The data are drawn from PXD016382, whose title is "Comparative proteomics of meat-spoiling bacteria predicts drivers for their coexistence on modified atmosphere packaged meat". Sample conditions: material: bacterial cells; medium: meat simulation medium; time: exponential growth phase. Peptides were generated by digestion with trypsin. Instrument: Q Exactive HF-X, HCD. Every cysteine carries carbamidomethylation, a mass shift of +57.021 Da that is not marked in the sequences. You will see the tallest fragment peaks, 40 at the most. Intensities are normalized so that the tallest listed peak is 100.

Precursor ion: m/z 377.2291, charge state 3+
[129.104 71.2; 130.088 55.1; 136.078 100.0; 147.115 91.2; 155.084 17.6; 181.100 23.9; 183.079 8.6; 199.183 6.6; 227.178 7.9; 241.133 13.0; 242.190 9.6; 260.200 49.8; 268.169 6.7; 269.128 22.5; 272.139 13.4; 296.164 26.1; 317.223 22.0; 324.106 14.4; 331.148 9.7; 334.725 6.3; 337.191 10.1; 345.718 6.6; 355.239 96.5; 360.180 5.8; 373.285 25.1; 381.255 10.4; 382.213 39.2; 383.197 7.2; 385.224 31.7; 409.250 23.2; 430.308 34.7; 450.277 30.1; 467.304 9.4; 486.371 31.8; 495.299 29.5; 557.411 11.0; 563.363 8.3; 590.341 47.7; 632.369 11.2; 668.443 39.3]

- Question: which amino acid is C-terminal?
  Lysine, K.

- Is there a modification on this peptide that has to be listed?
  None to report.

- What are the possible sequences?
  1. RDLIDELKK, probability 95%

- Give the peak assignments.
  147.115 y1 | 632.369 y5 | 272.139 b2 | 385.224 b3 | 130.088 y1-17

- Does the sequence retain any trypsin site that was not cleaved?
  The chain stayed uncut after R1 and K8, which makes 2.

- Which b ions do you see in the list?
  b2 and b3.